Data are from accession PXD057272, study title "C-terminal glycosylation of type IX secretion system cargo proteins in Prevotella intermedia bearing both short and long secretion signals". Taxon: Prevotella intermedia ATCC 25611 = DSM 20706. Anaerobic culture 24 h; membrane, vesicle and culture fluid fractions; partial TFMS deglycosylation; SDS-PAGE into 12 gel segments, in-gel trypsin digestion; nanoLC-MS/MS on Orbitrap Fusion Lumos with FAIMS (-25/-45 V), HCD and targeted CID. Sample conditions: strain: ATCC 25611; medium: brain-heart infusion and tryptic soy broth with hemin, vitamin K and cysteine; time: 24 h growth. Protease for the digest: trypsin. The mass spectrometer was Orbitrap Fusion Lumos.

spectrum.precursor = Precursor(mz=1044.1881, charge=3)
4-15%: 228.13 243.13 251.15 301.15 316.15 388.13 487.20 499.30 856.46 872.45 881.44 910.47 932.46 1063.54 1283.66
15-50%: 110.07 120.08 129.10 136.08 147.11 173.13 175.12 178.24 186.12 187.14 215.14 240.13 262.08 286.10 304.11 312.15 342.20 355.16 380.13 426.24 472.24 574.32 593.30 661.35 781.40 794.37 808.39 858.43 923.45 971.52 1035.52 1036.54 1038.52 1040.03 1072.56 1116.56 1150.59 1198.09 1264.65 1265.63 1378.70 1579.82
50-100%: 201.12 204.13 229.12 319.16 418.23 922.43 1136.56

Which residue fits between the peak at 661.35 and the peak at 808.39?
The spacing of 147.04 matches methionine (M) with oxidation, whose residue mass is 147.04.

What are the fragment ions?
imm H (110.07), y1-H2O (129.10), y1 (147.11), y2-H2O (186.12), int. LT-CO (187.14), a2 (201.12), y2 (204.13), int. LT (215.14), int. NL (228.13), b2 (229.12), int. LH (251.15), int. NM(+15.99) (262.08), int. SSE-H2O (286.10), y3-H2O (301.15), int. SSE (304.11), int. DLS (316.15), y3 (319.16), b3 (342.20), y4 (418.23), y6 (574.32), y7 (661.35), b15-NH3^2 (781.40), y8 (808.39), y9-CH4SO (858.43), y9 (922.43), b18-H2O^2 (932.46), y10-CH4SO (971.52), y10 (1035.52), b10 (1036.54), parent-NH3^3 (1038.52), y11-CH4SO (1072.56), y11 (1136.56), b12 (1264.65), b13 (1378.70)

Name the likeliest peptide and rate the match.
1. IDLSGVNSLHIDNLSSESLTLNM(+15.99)SGVVDGK, probability 99%

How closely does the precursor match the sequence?
Against the calculated m/z of 1044.1906, the error is -2.4 ppm.

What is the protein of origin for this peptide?
Putative auto-transporter adhesin head GIN domain-containing protein (CTM59_06360, A0A2M8TP31), residues 143 to 172 (not unique: other genes encoding it, 1).

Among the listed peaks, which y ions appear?
y1, y2, y3, y4, y6, y7, y8, y9, y10 and y11.